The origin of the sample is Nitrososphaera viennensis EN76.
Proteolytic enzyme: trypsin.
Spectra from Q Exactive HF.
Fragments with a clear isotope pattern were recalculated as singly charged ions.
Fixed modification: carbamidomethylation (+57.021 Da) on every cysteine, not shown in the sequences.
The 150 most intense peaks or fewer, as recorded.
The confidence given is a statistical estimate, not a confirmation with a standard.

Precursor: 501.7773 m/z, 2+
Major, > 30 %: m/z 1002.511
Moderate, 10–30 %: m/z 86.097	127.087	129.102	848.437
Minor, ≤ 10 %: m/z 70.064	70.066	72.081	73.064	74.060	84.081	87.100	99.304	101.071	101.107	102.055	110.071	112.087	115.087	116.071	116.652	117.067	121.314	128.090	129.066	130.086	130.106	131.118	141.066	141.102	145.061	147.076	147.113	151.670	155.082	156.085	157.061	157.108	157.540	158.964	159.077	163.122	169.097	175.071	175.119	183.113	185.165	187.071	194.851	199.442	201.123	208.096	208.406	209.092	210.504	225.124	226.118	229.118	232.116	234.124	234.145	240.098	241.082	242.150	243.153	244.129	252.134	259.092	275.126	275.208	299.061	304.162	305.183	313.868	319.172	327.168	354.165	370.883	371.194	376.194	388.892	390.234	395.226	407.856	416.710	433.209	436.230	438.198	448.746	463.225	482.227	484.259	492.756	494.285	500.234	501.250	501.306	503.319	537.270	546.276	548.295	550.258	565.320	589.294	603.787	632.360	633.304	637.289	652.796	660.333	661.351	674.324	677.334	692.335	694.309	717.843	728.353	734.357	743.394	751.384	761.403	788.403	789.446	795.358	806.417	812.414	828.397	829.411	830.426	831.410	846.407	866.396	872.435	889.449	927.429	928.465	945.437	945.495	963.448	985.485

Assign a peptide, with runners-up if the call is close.
- LQEEIDKK (confidence 0.99)

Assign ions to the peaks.
147.113 (y(1) +K) | 275.208 (y(2) +K) | 390.234 (y(3) +D) | 632.360 (y(5) +EI) | 761.403 (y(6) +E) | 242.150 (b(2) +LQ) | 371.194 (b(3) +E) | 129.102 (y(1)-H2O) | 130.086 (y(1)-NH3) | 743.394 (y(6)-H2O) | 872.435 (y(7)-NH3) | 436.230 (y(7)-H2O++) | 225.124 (b(2)-NH3) | 354.165 (b(3)-NH3) | 482.227 (b(4)-H2O) | 84.081 (imm. K-NH3) | 86.097 (imm. L/I) | 101.071 (imm. Q) | 101.107 (imm. K) | 102.055 (imm. E) | 87.100 (imm. L/I iso1) | 130.106 (y(1)-H2O iso1) | 243.153 (b(2) iso1)

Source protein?
Uncharacterized protein (NVIE_027010, A0A060HNE0), residues 112 to 119.